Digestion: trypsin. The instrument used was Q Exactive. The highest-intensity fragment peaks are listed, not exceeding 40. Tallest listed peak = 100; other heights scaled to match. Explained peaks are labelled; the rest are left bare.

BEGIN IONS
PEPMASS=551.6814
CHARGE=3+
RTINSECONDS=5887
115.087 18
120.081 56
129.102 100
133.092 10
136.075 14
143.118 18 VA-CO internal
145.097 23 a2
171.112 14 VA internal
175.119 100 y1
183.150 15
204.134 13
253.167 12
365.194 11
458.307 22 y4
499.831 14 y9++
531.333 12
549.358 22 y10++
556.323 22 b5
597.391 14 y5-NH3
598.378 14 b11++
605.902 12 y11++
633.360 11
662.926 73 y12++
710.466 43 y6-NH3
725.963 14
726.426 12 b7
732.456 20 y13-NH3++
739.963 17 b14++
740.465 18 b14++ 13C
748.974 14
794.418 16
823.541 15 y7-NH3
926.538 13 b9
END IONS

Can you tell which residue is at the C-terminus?
R (arginine).

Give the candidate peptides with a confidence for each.
ATRNIVASLLRLVAR
P(correct): 99%

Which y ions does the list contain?
y1, y4, y9, y10, y11 and y12.